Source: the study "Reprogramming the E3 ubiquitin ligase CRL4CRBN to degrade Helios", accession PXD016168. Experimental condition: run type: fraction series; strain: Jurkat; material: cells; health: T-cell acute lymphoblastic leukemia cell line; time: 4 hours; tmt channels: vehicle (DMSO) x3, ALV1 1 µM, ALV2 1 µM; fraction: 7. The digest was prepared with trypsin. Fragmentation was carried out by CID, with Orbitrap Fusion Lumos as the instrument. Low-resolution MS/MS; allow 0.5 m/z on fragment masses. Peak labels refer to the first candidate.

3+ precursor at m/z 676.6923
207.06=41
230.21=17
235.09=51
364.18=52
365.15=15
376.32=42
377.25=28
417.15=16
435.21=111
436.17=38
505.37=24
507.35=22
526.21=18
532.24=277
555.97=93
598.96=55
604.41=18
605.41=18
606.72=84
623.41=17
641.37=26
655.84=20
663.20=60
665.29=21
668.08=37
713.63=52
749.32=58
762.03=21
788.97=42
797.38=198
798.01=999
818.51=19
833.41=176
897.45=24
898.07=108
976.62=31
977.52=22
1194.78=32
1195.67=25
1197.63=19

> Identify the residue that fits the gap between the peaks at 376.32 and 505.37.
For a gap of 129.05, the match is glutamate (E), with residue mass 129.04.

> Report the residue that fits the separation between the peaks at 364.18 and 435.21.
Taking the difference yields 71.03, in agreement with alanine (A), residue mass 71.04.

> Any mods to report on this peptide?
Modified: yes (a TMT 6/10/11-plex tag on K17).

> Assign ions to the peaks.
- 376.32: y1
- 505.37: y2
- 606.72: y9 2+
- 797.38: y13 2+
- 833.41: y14 2+
- 555.97: y14 3+
- 897.45: y15 2+
- 235.09: b2
- 364.18: b3
- 435.21: b4
- 532.24: b5
- 207.06: a2
- 365.15: b3 M+1
- 436.17: b4 M+1

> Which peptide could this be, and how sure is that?
SFEAPATINSASLHPEK[TMT6plex] (99%)

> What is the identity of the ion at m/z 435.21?
The peak at m/z 435.21 comes from b4, that is, the first 4 residues (SFEA), charge 1+.

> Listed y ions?
y1, y2, y9, y13, y14 and y15.

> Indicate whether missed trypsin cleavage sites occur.
No missed sites.